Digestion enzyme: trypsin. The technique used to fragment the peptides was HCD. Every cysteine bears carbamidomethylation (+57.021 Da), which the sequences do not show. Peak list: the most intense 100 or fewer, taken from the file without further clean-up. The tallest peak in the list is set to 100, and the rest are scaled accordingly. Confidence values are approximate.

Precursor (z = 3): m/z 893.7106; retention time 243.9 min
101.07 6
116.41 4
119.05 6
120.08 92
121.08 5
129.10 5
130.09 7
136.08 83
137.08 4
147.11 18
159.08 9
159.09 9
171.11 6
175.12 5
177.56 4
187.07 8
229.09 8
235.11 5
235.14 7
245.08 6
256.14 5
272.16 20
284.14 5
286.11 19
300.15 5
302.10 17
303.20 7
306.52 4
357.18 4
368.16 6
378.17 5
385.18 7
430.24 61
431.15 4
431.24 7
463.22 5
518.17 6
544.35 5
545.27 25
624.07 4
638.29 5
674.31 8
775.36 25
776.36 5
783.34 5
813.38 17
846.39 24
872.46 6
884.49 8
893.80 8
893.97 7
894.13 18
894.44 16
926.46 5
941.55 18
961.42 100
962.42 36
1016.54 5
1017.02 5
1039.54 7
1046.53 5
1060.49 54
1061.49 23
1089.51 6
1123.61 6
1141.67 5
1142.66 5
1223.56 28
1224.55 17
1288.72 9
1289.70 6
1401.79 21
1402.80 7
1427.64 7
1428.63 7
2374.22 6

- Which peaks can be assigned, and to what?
  y1 = 147.11; y3 = 430.24; y4 = 545.27; y5 = 674.31; y6 = 775.36; y7 = 846.39; y8 = 961.42; y9 = 1060.49; y10 = 1223.56; y12 = 1427.64; b2 = 187.07; b3 = 302.10; b5 = 518.17; y1-H2O = 129.10; y1-NH3 = 130.09; a2 = 159.08; internal ED = 245.08; internal PW-CO = 256.14; internal PW = 284.14; internal GFY = 368.16; internal YVD = 378.17; Imm-F = 120.08; Imm-Y = 136.08; Imm-W = 159.09; Imm-F isotope = 121.08; Imm-Y isotope = 137.08; y3 isotope = 431.24; y8 isotope = 962.42; y9 isotope = 1061.49; y10 isotope = 1224.55; y12 isotope = 1428.63

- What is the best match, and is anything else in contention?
  GEDESWDFGTGAGFYVDATEDPWK
Confidence: confident
Could also be: n/a

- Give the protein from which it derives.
  S-formylglutathione hydrolase (ESD, P10768), residues 92 to 115.

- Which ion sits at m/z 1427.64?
  m/z 1427.64 represents y12, namely the last 12 residues (GFYVDATEDPWK), charge 1+.

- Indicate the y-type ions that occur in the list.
  y1, y3, y4, y5, y6, y7, y8, y9, y10 and y12.